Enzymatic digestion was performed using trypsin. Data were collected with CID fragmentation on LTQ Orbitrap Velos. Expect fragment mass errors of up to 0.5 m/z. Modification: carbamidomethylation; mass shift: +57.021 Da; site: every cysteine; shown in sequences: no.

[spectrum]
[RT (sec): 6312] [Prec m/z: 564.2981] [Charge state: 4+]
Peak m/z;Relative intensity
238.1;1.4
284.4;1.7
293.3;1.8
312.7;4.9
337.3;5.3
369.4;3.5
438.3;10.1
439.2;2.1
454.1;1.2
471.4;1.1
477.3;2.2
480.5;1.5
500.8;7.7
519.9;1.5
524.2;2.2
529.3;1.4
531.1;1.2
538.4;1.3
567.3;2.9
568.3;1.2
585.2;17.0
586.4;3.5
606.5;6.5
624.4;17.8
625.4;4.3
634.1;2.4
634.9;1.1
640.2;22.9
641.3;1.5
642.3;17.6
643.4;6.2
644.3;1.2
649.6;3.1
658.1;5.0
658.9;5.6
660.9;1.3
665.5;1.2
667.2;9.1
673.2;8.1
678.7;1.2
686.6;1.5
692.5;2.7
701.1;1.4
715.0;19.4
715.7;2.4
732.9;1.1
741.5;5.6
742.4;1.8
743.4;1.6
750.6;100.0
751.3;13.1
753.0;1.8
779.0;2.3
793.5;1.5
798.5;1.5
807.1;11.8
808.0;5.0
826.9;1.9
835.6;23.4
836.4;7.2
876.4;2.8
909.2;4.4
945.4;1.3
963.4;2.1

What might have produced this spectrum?
DNHSPEIQHGSLLALGFTVGR(+6)
Confidence: very high, 99%

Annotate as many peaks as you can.
  750.6 b14²⁺
  835.6 b16²⁺
  640.2 b18³⁺
  715.0 b13²⁺
  642.3 y6
  585.2 y5
  807.1 b15²⁺
  438.3 y4
  667.2 y13²⁺ or b19-H2O³⁺
  673.2 b19³⁺
  643.4 y6+i
  337.3 y3
  586.4 y5+i
  567.3 y5-H2O
  439.2 y4+i
  568.3 y5-H2O+i